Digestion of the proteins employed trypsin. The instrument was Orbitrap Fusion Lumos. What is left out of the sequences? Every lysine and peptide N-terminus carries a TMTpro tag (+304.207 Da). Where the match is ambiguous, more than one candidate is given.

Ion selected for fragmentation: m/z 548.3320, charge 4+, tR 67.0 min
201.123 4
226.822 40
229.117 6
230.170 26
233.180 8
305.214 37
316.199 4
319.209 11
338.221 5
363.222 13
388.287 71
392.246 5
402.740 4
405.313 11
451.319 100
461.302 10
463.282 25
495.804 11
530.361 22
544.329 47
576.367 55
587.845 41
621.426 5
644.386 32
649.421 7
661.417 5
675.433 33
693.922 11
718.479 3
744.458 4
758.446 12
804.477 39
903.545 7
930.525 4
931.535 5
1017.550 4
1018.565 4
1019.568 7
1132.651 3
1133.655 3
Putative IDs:
#1 SAIVEVLSPGQRPTK: 0.99
Modified residues: only the fixed ones; Elemental formula: C85[13C]14H170N22[15N]4O28; Theoretical neutral mass: 2189.3029 Da; Bonds covered: 11 of 14; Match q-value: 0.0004; Measured neutral mass: 2189.299 Da; Order taken from the database: G10-R12, P13-T14
Fragment assignments: 451.32 y1+ | 576.37 b3+ | 544.33 y7++ | 587.85 y8++ | 804.48 b5+ | 305.21 cleaved tag | 675.43 b4+ | 644.39 y9++ | 463.28 b2+ | 363.22 y7+++ | 758.45 y11++ | 693.92 y10++ | 495.80 y6++ | 903.55 b6+ | 649.42 y3+ | 229.12 int(VE) | 392.25 b1+ | 201.12 int(LS)